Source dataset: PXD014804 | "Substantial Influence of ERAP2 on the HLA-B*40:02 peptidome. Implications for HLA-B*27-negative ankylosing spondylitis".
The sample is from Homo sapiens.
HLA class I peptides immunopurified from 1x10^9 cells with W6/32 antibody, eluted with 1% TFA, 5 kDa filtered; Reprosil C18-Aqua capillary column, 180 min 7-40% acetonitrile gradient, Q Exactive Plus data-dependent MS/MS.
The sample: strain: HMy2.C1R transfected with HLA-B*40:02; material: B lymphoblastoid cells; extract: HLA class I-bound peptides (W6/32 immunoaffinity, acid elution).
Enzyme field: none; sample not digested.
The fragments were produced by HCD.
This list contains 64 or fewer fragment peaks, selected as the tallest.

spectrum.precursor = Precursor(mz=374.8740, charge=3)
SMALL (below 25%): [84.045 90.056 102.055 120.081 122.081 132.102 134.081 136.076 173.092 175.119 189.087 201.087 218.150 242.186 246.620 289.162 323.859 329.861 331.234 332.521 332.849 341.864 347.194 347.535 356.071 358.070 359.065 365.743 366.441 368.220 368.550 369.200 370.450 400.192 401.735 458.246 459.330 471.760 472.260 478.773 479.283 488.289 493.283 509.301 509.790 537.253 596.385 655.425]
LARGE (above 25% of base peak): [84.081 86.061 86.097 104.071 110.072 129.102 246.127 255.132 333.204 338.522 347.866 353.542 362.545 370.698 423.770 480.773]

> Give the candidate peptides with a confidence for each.
M[Oxidation]EHIHKLKA
Probability correct: 0.99

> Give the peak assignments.
m/z 84.045: imm E-H2O
m/z 84.081: imm K-NH3
m/z 86.097: imm L/I
m/z 90.056: y1+
m/z 102.055: imm E
m/z 110.072: imm H
m/z 218.150: y2+
m/z 331.234: y3+
m/z 353.542: precursor-CH4SO+++
m/z 369.200: precursor-NH3+++
m/z 423.770: y7++
m/z 459.330: y4+
m/z 479.283: y8-H2O++
m/z 488.289: y8++
m/z 596.385: y5+

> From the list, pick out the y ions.
y1, y2, y3, y4, y5, y7 and y8.

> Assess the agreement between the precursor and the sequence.
That is an error of -1.2 ppm, since the calculated m/z is 374.8745.